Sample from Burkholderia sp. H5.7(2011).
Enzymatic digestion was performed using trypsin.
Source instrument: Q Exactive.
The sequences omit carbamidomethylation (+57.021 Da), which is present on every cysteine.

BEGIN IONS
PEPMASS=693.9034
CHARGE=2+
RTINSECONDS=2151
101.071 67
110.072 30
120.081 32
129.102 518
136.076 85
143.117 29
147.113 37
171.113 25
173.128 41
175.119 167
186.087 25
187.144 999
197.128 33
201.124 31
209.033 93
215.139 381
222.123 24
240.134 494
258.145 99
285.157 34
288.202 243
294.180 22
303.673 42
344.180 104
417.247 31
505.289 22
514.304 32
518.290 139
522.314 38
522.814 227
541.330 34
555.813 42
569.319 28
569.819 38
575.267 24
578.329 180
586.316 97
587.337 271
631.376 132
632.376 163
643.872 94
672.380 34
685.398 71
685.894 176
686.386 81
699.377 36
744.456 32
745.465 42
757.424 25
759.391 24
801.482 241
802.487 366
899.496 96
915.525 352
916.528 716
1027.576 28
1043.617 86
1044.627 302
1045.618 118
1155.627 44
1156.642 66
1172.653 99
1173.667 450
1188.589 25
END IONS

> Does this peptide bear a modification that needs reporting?
No, there is none to report.

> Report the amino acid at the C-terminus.
Residue: arginine (R).

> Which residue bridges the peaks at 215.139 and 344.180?
The interval measures 129.041 and matches glutamate (E), residue mass 129.043.

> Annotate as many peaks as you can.
175.119: y1, 288.202: y2, 417.247: y3, 518.290: y4, 631.376: y5, 744.456: y6, 801.482: y7, 915.525: y8, 1043.617: y9, 522.314: y9^2+, 1172.653: y10, 215.139: b2, 344.180: b3, 586.316: b5, 1155.627: y10-NH3, 197.128: b2-H2O, 187.144: a2, 285.157: NGL internal

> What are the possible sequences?
TIEKNGLLTELR
Reliability: 99%

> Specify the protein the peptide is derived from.
Small ribosomal subunit protein bS21 (rpsU, A0A0J5WH80, Burkholderia cepacia), residues 22 to 33; number of other genes with the same peptide: 1.

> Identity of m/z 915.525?
Peak m/z 915.525 -> y8: the last 8 residues (NGLLTELR), charge 1+.